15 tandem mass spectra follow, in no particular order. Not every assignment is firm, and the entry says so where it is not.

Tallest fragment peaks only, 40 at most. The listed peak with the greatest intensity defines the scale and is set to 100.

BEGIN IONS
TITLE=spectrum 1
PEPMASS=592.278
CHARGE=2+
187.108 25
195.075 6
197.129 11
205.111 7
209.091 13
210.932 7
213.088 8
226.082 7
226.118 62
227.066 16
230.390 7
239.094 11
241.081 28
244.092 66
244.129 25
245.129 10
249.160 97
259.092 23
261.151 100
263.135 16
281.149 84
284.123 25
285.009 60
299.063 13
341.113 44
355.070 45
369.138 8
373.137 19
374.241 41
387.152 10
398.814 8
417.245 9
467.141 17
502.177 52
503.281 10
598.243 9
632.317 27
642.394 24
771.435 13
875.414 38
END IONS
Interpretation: EEM(+15.99)M(+15.99)RTLNK
How sure: 90%
PTMs: oxidation on M3 and oxidation on M4
Elemental formula: C46H82N14O18S2
Calculated mass: 1182.5373 Da
Residues whose order the peaks leave open: M3-T6, N8-K9
Assigned peaks:
261.151: y2
374.241: y3
259.092: b2
244.129: y2-NH3
241.081: b2-H2O

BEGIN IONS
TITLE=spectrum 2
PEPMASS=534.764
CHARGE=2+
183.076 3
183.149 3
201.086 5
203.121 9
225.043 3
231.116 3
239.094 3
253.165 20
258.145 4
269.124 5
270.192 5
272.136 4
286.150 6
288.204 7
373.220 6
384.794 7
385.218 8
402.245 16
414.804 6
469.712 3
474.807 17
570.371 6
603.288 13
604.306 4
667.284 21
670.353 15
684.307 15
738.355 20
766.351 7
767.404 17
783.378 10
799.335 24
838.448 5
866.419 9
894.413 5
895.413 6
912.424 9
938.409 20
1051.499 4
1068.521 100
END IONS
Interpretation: ERYSMQVR
How sure: 90%
PTMs: none
Elemental formula: C44H73N15O14S
Calculated mass: 1067.5182 Da
Residues whose order the peaks leave open: E1-R2, Y3-M5, Q6-V7
Assigned peaks:
402.245: y3
783.378: y6
286.150: b2
667.284: b5
894.413: b7
385.218: y3-NH3
603.288: y5-NH3
766.351: y6-NH3
269.124: b2-NH3
866.419: a7
1068.521: parent
895.413: b7 iso1

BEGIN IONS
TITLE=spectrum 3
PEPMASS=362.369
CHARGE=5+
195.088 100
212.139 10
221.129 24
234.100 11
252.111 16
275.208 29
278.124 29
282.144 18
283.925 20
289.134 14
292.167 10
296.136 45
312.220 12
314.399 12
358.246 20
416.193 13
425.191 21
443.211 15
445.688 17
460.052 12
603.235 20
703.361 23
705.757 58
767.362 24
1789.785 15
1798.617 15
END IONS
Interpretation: FGHTFC(+57.02)KYSEEM(+15.99)KK
How sure: 60%
Assigned peaks:
275.208: y2
767.362: y6
443.211: b4
358.246: y3-CH4SO
703.361: y6-CH4SO
425.191: b4-H2O

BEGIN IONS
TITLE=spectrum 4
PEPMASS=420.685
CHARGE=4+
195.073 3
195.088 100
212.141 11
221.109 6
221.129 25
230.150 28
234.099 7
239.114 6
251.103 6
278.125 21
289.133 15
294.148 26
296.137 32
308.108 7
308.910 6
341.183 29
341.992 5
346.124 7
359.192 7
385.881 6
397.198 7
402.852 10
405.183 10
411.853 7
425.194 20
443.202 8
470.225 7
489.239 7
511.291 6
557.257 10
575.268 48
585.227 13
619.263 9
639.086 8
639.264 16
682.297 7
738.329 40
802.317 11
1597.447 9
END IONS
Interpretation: FGHTFC(+57.02)KYSEEM(+15.99)K
How sure: 90%
PTMs: carbamidomethylation on C6 and oxidation on M12
Elemental formula: C74H106N18O23S2
Calculated mass: 1678.7120 Da
Residues whose order the peaks leave open: F1-T4, F5-Y8, S9-E11, M12-K13
Assigned peaks:
294.148: y2
639.264: y5
619.263: y9++
443.202: b4
230.150: y2-CH4SO
359.192: y3-CH4SO
405.183: y3-H2O
575.268: y5-CH4SO
738.329: y6-CH4SO
425.194: b4-H2O
278.125: int GHT-H2O
296.137: int GHT
346.124: int SEE

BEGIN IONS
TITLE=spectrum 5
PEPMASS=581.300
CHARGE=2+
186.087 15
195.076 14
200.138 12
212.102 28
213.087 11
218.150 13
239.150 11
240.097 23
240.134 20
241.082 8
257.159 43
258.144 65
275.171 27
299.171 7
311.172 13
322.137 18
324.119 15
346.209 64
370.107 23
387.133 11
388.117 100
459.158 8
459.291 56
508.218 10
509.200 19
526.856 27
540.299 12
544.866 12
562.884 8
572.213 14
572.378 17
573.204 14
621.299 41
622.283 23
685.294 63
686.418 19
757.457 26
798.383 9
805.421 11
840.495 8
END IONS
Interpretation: QEM(+15.99)ANILAQK
How sure: 99%
PTMs: oxidation on M3
Elemental formula: C48H84N14O17S
Calculated mass: 1160.5860 Da
Residues whose order the peaks leave open: Q1-M3, Q9-K10
Assigned peaks:
275.171: y2
346.209: y3
459.291: y4
572.378: y5
686.418: y6
757.457: y7
257.159: y2-H2O
258.144: y2-NH3
840.495: y8-CH4SO
240.097: b2-H2O
241.082: b2-NH3
387.133: b3-H2O
388.117: b3-NH3
459.158: b4-NH3
572.213: b5-H2O
573.204: b5-NH3
685.294: b6-H2O
798.383: b7-H2O
186.087: int AN
299.171: int ANI

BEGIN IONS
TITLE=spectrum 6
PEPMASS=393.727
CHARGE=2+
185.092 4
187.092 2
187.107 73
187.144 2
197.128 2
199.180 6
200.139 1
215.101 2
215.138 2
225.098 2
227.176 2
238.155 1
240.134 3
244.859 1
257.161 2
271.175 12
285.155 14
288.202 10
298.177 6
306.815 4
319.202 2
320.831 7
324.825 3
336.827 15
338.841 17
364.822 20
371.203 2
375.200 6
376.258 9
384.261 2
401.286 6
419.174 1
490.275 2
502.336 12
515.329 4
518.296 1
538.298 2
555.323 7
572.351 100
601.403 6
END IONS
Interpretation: DVGNLLR
How sure: 75%
Assigned peaks:
288.202: y2
401.286: y3
515.329: y4
572.351: y5
215.101: b2
271.175: y2-NH3
384.261: y3-NH3
555.323: y5-NH3
187.107: a2
199.180: int LL-CO
227.176: int LL
285.155: int GNL

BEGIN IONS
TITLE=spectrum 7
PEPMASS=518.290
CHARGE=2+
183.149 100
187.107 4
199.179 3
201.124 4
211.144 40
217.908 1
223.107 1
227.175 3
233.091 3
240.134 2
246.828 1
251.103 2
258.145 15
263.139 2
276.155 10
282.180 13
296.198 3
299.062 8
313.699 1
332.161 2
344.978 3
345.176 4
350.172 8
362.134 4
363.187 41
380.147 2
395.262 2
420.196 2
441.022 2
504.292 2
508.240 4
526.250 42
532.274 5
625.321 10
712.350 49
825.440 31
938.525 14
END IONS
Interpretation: no reliable match

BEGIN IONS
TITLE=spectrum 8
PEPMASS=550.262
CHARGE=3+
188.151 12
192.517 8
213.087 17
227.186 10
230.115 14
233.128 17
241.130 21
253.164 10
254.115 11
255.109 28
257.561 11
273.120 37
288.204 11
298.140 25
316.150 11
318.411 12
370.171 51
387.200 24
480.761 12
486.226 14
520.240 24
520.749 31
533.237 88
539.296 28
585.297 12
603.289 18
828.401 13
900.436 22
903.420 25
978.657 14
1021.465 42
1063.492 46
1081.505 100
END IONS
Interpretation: none found

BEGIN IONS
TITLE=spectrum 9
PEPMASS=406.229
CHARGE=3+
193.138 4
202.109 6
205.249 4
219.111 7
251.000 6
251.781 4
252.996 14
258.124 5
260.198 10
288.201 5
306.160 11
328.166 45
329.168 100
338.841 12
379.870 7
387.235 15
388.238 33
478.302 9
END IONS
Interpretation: no confident match

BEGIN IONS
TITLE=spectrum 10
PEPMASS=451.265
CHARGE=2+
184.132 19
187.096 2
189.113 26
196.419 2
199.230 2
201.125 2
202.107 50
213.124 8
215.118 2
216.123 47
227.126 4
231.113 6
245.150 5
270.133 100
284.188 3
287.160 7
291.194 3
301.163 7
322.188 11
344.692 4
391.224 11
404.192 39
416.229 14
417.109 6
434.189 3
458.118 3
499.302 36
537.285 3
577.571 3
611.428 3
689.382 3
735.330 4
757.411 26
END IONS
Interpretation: none found

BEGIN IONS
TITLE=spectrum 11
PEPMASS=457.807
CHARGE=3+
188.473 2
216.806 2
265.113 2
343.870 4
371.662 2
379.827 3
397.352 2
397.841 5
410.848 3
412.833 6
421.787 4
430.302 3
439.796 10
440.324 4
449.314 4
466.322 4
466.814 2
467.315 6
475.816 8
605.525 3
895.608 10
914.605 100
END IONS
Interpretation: not identified

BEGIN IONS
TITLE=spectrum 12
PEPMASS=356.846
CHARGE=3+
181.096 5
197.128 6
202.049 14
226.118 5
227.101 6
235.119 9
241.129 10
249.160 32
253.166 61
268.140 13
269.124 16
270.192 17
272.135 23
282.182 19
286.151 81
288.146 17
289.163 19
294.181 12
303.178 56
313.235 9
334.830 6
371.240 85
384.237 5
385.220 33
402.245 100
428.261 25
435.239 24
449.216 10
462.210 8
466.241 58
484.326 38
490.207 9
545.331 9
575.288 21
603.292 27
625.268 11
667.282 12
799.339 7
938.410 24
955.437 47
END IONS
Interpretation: ERYSMQVR
How sure: 80%
Assigned peaks:
402.245: y3
286.151: b2
449.216: b3
667.282: b5
384.237: y3-H2O
385.220: y3-NH3
603.292: y5-NH3
268.140: b2-H2O
269.124: b2-NH3

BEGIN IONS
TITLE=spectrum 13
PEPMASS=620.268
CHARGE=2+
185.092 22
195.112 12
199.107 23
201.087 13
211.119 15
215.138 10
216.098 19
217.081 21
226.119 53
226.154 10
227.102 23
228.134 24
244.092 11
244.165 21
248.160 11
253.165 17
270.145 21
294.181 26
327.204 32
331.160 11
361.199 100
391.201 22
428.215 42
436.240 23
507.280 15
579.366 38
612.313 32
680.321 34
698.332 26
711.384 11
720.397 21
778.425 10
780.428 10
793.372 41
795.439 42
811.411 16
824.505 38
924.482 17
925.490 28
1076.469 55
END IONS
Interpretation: unidentified

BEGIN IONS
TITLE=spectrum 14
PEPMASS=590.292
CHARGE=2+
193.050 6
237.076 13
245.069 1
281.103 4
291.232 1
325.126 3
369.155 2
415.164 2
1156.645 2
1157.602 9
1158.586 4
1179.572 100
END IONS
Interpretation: none found

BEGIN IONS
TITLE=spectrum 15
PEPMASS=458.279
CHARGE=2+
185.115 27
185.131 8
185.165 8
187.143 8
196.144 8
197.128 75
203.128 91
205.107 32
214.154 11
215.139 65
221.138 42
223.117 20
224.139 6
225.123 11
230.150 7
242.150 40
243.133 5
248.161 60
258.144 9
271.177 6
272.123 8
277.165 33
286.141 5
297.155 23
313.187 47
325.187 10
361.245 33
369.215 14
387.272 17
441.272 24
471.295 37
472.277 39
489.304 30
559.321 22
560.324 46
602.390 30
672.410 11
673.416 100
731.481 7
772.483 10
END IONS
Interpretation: ELALQITK
How sure: 90%
PTMs: none
Elemental formula: C41H74N10O13
Calculated mass: 914.5437 Da
Residues whose order the peaks leave open: E1-L2, T7-K8
Assigned peaks:
248.161: y2
361.245: y3
489.304: y4
602.390: y5
673.416: y6
243.133: b2
230.150: y2-H2O
471.295: y4-H2O
472.277: y4-NH3
225.123: b2-H2O
215.139: a2
313.187: int ALQ

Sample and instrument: Derived from Homo sapiens. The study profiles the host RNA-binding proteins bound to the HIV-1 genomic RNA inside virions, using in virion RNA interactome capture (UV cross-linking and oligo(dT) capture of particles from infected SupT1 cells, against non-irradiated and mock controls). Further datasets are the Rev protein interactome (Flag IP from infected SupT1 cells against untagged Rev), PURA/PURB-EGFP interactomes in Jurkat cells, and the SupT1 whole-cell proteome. Cleavage enzyme: trypsin. Instrument of acquisition: Q Exactive. Fragment peaks have been charge-reduced to 1+ wherever their charge could be determined.